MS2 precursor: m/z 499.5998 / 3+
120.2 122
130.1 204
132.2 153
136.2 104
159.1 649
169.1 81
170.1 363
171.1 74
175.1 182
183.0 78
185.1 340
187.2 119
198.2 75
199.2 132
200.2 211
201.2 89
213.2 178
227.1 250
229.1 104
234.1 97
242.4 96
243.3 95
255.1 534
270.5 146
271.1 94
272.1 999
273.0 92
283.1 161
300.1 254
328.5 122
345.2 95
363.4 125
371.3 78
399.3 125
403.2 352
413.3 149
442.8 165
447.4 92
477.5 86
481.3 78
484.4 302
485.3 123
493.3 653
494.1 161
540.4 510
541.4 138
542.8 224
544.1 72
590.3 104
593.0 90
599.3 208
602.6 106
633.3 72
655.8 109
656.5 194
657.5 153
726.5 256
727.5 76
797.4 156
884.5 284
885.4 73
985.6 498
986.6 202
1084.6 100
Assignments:
imm(W)	159.1
y(1)	175.1
y(2)	272.1
b(2)	300.1
y(6) 2+	399.3
y(3)	403.2
b(3)	413.3
y(7) 2+	442.8
y(8)-H2O 2+ or a(4)	484.4
y(8) 2+	493.3
y(4)	540.4
y(4) isotope	541.4
y(9) 2+	542.8
y(10) 2+	599.3
y(11) 2+	655.8
y(5)	726.5
y(5) isotope	727.5
y(6)	797.4
y(7)	884.5
y(7) isotope	885.4
y(8)	985.6
y(8) isotope	986.6
y(9)	1084.6
Suggested sequence: WLLVTSAWHMPR
Assignment confidence: 99%
Modified residues: none
Theoretical neutral mass: 1495.7758 Da
Matched intensity: 54%
Stretches of unproven order: none

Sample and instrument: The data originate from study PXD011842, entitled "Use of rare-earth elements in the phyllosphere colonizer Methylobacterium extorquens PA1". Sampled organism(s): Methylorubrum extorquens PA1. Proteins were proteolysed with trypsin. Data were collected with HCD fragmentation on Orbitrap Fusion. The fragment scans are low resolution (about ±0.5 m/z).